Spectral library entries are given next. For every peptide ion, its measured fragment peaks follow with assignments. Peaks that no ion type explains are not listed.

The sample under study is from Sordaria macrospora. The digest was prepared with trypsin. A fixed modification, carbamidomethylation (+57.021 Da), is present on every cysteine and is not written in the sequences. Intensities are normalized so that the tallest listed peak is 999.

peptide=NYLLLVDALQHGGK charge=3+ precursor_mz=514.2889
110.0713 80 Imm-H
129.1024 80 y1-H2O+
136.0757 581 Imm-Y
147.1122 45 y1+
185.1644 253 LV-CO internal
195.0874 25 HG internal
199.1806 607 LL-CO internal
213.1593 76 LV internal
215.1018 49 VD internal
227.1752 604 LL internal
249.1599 75 YL-CO internal
250.1182 999 a2+
261.0876 29 b2-NH3+
261.1559 138 y3+
277.1540 61 YL internal
278.1131 218 b2+
286.1384 34 VDA internal
328.1872 33 LVD internal
340.2596 76 LLL internal
380.2043 29 y4-H2O+
391.1966 256 b3+
398.2139 333 y4+
509.2460 131 y5-NH3+
526.2665 163 y5+
639.3538 177 y6+
710.3921 270 y7+
808.4014 24 y8-NH3+
825.4213 783 y8+
906.4777 36 y9-H2O+
924.4903 506 y9+
1037.5657 126 y10+
Assignment confidence: 99%

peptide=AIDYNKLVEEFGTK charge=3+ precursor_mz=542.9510
120.0809 36 Imm-F
129.1025 164 y1-H2O+
130.0861 42 y1-NH3+
136.0759 60 Imm-Y
147.1126 66 y1+
157.1336 999 a2+
185.1284 165 b2+
229.1181 30 ID internal
230.1501 11 y2-H2O+
243.1445 73 NK internal
248.1607 59 y2+
251.1025 261 DY-CO internal
278.1122 14 YN internal
279.0972 101 DY internal
300.1550 45 b3+
305.1804 100 y3+
393.1375 36 DYN internal
434.2361 11 y4-H2O+
452.2513 158 y4+
521.2371 34 DYNK internal
525.7930 15 y9++
563.2837 36 y5-H2O+
581.2924 124 y5+
582.8152 15 y10++
655.8333 18 y11-NH3++
664.3502 19 y11++
692.3276 52 y6-H2O+
710.3350 288 y6+
713.3549 36 y12-NH3++
791.3939 17 y7-H2O+
809.4016 509 y7+
818.4344 32 b7+
904.4731 39 y8-H2O+
922.4891 498 y8+
1032.5607 11 y9-H2O+
1050.5878 108 y9+
1164.6301 63 y10+
1442.7151 204 y12+
Assignment confidence: 99%

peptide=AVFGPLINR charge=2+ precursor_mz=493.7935
70.0642 152 Imm-P
72.0813 426 Imm-V
86.0967 116 Imm-L/I
120.0811 799 Imm-F
127.0867 16 GP-CO internal
143.1177 999 a2+
155.0814 60 GP internal
171.1126 476 b2+
175.1191 119 y1+
177.1024 60 FG-CO internal
183.1489 83 PL-CO internal
205.0971 124 FG internal
211.1437 64 PL internal
219.1488 34 VF-CO internal
247.1433 15 VF internal
268.1654 37 GPL internal
272.1348 30 y2-NH3+
289.1618 77 y2+
300.1699 13 b3-H2O+
302.1501 25 FGP internal
306.6946 316 y5++
318.1797 20 b3+
324.2274 14 PLI internal
335.2056 39 y6++
375.2012 36 b4+
385.2151 18 y3-NH3+
402.2460 235 y3+
408.7357 20 y7++
415.2318 11 FGPL internal
515.3290 190 y4+
595.3533 33 y5-NH3+
612.3821 602 y5+
652.3730 45 y6-NH3+
669.4047 865 y6+
799.4448 21 y7-NH3+
816.4733 898 y7+
Assignment confidence: 99%

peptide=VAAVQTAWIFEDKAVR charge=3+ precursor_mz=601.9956
143.1176 657 a2+
159.0912 275 Imm-W
171.1125 644 b2+
175.1183 179 y1+
200.1385 112 KA internal
228.1338 132 VQ internal
242.1494 413 b3+
258.1237 63 AW internal
283.1403 55 QTA-H2O internal
299.1703 78 AVQ internal
301.1500 42 QTA internal
329.1808 28 VQT internal
345.2232 52 y3+
359.1707 84 TAW internal
400.2191 29 AVQT internal
432.7313 64 y7++
473.3181 277 y4+
489.2729 76 y8++
582.3094 113 y9++
588.3456 141 y5+
617.8312 71 y10++
668.3552 80 y11++
717.3856 196 y6+
723.3813 147 y12-H2O++
732.3910 115 y12++
817.4353 83 y14++
852.9521 26 y15++
864.4553 999 y7+
977.5394 709 y8+
1163.6191 624 y9+
1234.6555 385 y10+
1335.7041 387 y11+
1446.7382 287 y12-NH3+
1463.7578 58 y12+
1562.8196 97 y13+
Assignment confidence: 99%

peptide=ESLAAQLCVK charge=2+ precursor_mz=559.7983
84.0446 50 Imm-E-H2O
84.0811 41 Imm-K-NH3
86.0967 911 Imm-L/I
101.0711 50 Imm-Q
102.0552 71 a1+
115.0868 42 AA-CO internal
129.1024 88 y1-H2O+
130.0865 67 y1-NH3+
143.0814 46 AA internal
147.1124 144 y1+
157.1336 91 LA-CO internal
173.1281 68 SL-CO internal
185.1285 74 LA internal
189.0869 110 a2+
199.0710 241 b2-H2O+
200.1025 65 AQ internal
201.1229 51 SL internal
217.0815 183 b2+
246.1809 77 y2+
274.1222 45 LC internal
312.1548 505 b3-H2O+
313.1865 52 AQL internal
330.1653 80 b3+
383.1921 298 b4-H2O+
384.2235 52 LAAQ internal
401.2040 20 b4+
402.1799 42 QLC internal
406.2111 328 y3+
454.2303 80 b5-H2O+
473.2184 33 AQLC internal
519.2956 403 y4+
630.3275 169 y5-NH3+
647.3547 373 y5+
695.3714 22 b7-H2O+
701.3662 38 y6-NH3+
718.3912 999 y6+
772.3978 26 y7-NH3+
789.4274 790 y7+
902.5134 161 y8+
Assignment confidence: 99%